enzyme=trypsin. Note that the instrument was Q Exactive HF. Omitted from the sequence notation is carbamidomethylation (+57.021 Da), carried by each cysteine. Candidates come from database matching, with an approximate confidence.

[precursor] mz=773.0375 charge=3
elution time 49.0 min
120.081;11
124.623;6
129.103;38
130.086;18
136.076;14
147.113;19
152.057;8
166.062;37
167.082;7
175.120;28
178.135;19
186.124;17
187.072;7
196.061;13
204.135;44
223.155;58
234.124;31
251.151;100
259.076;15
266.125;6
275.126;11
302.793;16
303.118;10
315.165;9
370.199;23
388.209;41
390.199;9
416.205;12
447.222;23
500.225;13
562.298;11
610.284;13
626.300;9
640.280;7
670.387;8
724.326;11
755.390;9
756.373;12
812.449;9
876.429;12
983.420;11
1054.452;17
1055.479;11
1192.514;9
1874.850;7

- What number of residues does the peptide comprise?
  A total of 20 residues.

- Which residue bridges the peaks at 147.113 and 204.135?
  With a residue mass of 57.021, glycine (G) matches the gap of 57.022.

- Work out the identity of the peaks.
  129.10	y1-H2O
130.09	y1-NH3
136.08	imm(Y)
147.11	y1
186.12	y2-H2O
187.07	int(GE)
204.14	y2
223.16	a2
251.15	b2
275.13	int(HH)
315.17	y3-H2O
370.20	b3-H2O
388.21	b3
390.20	y4
447.22	y5
610.28	y6
724.33	y7
876.43	b7
983.42	y9
1054.45	y10

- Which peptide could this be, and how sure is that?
  LHHIM(ox)LDIHHACVNYGGEGK (prob. 0.99)

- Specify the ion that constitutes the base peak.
  You are looking at b2 at m/z 251.151, which corresponds to the first 2 residues (LH), charge 1+.